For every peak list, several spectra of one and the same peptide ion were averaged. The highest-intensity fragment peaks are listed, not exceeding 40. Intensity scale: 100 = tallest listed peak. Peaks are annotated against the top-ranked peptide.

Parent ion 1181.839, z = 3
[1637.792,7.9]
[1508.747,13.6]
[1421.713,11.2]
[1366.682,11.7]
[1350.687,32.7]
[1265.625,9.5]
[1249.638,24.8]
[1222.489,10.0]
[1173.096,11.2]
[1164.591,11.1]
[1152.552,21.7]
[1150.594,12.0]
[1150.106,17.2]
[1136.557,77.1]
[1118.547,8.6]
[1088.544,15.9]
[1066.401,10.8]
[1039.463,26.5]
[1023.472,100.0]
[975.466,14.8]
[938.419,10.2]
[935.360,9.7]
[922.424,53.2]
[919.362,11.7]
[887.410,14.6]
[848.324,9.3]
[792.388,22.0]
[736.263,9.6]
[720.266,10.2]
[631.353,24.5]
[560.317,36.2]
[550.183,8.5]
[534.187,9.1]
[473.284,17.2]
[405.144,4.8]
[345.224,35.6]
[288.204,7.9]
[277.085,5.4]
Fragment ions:
y2: 288.204
y3: 345.224
y4: 473.284
y5: 560.317
y6: 631.353
y8: 922.424
y9: 1023.472
y10: 1136.557
y11: 1249.638
y12: 1350.687
y13: 1421.713
y14: 1508.747
y15: 1637.792
b4: 405.144
b5: 534.187
b6: 720.266
b7: 848.324
b8: 919.362
b9: 1066.401
b11: 1222.489
y10-H2O: 1118.547
Candidate: GSMEEWQAM(+15.99)GVM(+15.99)NYEMESATLLTMC(+57.02)ASQGLR
Assignment confidence: 0.50
Other possibilities: GSMEEWQAM(+15.99)GVMNYEM(+15.99)ESATLLTMC(+57.02)ASQGLR (confidence 0.45)
Positional isomers that this scan does not fully resolve.
Taxon: Escherichia coli

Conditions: Species of origin: Escherichia coli. Which fragmentation method? HCD.